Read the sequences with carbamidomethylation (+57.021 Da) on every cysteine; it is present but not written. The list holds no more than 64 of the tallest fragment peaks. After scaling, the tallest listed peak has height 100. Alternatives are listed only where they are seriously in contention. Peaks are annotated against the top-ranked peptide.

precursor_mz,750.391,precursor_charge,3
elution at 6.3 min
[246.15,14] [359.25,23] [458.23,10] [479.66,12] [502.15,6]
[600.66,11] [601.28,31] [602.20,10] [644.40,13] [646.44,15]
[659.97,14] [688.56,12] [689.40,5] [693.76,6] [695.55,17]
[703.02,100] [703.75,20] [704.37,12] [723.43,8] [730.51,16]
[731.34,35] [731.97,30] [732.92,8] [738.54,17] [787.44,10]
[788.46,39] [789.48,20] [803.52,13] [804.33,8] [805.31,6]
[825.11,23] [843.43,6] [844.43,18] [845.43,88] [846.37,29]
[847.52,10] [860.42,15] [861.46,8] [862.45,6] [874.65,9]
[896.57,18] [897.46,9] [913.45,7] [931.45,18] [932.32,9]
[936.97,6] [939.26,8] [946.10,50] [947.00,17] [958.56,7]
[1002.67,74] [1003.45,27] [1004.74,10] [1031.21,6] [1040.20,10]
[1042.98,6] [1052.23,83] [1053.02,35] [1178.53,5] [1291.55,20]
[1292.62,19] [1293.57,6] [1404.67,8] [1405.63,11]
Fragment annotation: 246.15 y2 +VK, 359.25 y3 +I, 458.23 y4 +V, 644.40 y6 +N[+0.9840]A, 788.46 y8 +GS, 845.43 y9 +G, 958.56 y10 +I, 659.97 y13^2+ +SCL, 695.55 y14^2+ +A, 825.11 y17^2+ +STA, 874.65 y18^2+ +V, 939.26 y19^2+ +E, 1004.74 y20^2+ +M, 1040.20 y21^2+ +A, 502.15 b5, 601.28 b6 +V, 860.42 b9 +STA, 931.45 b10 +A, 1178.53 b12 +SC, 1291.55 b13 +L, 646.44 b13^2+, 1404.67 b14 +I, 703.02 b14^2+, 803.52 b17^2+ +GGS, 896.57 b19^2+ +N[+0.9840]A, 946.10 b20^2+ +V, 1002.67 b21^2+ +I, 1052.23 b22^2+ +V, 1031.21 y21-H2O^2+, 913.45 b10-H2O, 693.76 b14-H2O^2+, 936.97 b20-H2O^2+, 1042.98 b22-H2O^2+, 731.34 y7 or b15^2+, 602.20 b6 isotope, 789.48 y8 isotope, 846.37 y9 isotope, 861.46 b9 isotope, 932.32 b10 isotope, 1292.62 b13 isotope
Suggested sequence: GIAMEVSTAASCLIGGSN[+0.9840]AVIVK - 95%
Chemical formula: C95H165N25O33S2; Calculated monoisotopic mass: 2248.1443 Da; Intensity explained: 74%; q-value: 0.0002; Organism: Eubacterium limosum; Neutral mass: 2248.151 Da; Stretches of unproven order: G1-I2, S7-A9, S11-C12, G16-S17, N18-A19

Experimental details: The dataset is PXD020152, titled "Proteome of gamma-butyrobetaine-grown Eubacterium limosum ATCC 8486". Sample: Eubacterium limosum. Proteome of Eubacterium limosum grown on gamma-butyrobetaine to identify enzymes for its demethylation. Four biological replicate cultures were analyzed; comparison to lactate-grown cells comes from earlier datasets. Experimental condition: strain: ATCC 8486; genome: CP019962.1; material: cells; treatment: gamma-butyrobetaine as growth substrate; dose: 50 mM; medium: defined anaerobic low salt medium. The enzyme used for digestion was trypsin. Acquisition instrument: Orbitrap Fusion. Fragment m/z values are accurate only to about 0.5.